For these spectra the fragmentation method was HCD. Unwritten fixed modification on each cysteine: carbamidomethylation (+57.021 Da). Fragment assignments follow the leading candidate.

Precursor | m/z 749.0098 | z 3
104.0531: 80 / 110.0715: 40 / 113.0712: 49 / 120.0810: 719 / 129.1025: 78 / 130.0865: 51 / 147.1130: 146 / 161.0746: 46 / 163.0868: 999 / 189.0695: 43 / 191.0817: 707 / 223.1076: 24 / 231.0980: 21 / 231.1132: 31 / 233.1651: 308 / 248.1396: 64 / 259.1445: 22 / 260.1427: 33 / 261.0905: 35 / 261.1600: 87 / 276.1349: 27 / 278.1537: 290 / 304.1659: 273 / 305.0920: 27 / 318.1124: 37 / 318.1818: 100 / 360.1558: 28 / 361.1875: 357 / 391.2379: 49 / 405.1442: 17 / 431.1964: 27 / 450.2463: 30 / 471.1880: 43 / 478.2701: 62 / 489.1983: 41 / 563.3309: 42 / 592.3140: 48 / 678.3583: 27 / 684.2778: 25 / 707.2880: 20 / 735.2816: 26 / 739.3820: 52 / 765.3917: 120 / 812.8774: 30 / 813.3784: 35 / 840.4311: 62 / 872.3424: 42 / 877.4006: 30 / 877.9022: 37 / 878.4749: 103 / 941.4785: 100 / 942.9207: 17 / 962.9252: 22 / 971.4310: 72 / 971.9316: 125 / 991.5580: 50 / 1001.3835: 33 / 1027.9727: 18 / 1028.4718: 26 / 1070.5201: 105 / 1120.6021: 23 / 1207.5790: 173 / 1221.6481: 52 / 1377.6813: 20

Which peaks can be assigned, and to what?
163.0868,a(1)
120.0810,immonium F
191.0817,b(1)
361.1875,b(3)
278.1537,y(2)
304.1659,b(2)
1207.5790,y(10)
147.1130,y(1)
971.9316,y(17)(2+)+i
1070.5201,y(9)
941.4785,y(8)
104.0531,immonium M
129.1025,y(1)-H2O
971.4310,y(17)(2+)
840.4311,y(7)
478.2701,y(4)
739.3820,y(6)
130.0865,y(1)-NH3
391.2379,y(3)
592.3140,y(5)
161.0746,internal GM-CO
189.0695,internal GM
110.0715,immonium H
877.9022,y(15)(2+)+i
318.1124,internal GME
261.0905,internal ME
813.3784,y(14)(2+)+i
260.1427,y(2)-H2O
812.8774,y(14)(2+)
877.4006,y(15)(2+)
305.0920,internal SCG
431.1964,internal LGME
1028.4718,y(18)(2+)+i
962.9252,y(17)-NH3(2+)
231.0980,internal ET
1377.6813,y(12)
1027.9727,y(18)(2+)
405.1442,internal GMES
942.9207,y(16)(2+)

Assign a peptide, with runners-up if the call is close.
[+43.0058]-FLGMESCGIHETTFNSIMK, confident

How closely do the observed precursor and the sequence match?
Theoretical m/z = 749.0077, thus error = +2.8 ppm.

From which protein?
Actin, cytoplasmic 2 (ACTG1, P63261), residues 266 to 284 (not unique: other genes encoding it, 5).

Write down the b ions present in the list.
b1, b2 and b3.